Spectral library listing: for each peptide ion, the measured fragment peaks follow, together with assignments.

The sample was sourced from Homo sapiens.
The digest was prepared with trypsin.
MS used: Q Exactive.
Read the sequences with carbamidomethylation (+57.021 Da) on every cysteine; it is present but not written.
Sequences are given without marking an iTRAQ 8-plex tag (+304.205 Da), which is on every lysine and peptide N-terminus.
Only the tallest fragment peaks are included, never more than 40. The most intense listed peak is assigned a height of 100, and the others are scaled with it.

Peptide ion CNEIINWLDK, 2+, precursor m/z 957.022
{201.183, 100}
{451.315, 66} "y1"
{708.325, 65} "b3"
{110.072, 43}
{219.193, 43}
{821.409, 41} "b4"
{203.183, 37}
{145.100, 31}
{159.092, 26} "Imm-W"
{205.190, 25}
{143.101, 25}
{1048.537, 23} "b6"
{934.493, 22} "b5"
{147.109, 22}
{465.240, 21} "b1"
{579.283, 20} "b2"
{374.231, 20}
{305.209, 19} "cleaved tag"
{141.093, 18}
{221.194, 18}
{434.251, 17}
{566.343, 17} "y2"
{163.111, 16}
{145.110, 16}
{680.325, 14} "a3"
{709.343, 13}
{139.087, 11}
{1608.830, 10}
{793.414, 10} "a4"
{679.425, 10} "y3"
{223.201, 9}
{979.550, 9} "y5"
{149.116, 9}
{895.443, 9}
{695.362, 9}
{143.110, 8}
{188.110, 8}
{161.111, 8}
{437.248, 8} "a1"
{865.506, 7} "y4"
Match confidence: 99%

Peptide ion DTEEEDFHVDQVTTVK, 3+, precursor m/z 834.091
{110.072, 100} "Imm-H"
{201.183, 42}
{1023.439, 35} "b6"
{451.315, 30} "y1"
{1170.507, 28} "b7"
{420.237, 28} "b1"
{219.193, 23}
{654.287, 18} "b8++"
{752.479, 16} "y4"
{761.333, 14} "b10++"
{145.100, 13}
{143.100, 12}
{285.134, 10} "internal FH"
{650.328, 9} "b3"
{305.209, 8} "cleaved tag"
{147.108, 8}
{163.097, 8}
{640.288, 7}
{163.111, 7}
{203.184, 7}
{651.421, 7}
{779.370, 7} "b4"
{550.385, 7} "y2"
{205.190, 7}
{162.094, 6}
{825.358, 6} "b11++"
{1094.634, 6} "y7"
{141.102, 6}
{908.415, 6} "b5"
{160.088, 5}
{209.140, 5} "internal HV-CO"
{1142.508, 5} "a7"
{703.820, 5} "b9++"
{141.093, 5}
{769.848, 5}
{145.110, 5}
{237.134, 5} "internal HV"
{175.119, 5}
{352.161, 5} "internal HVD"
{221.194, 4}
Match confidence: 99%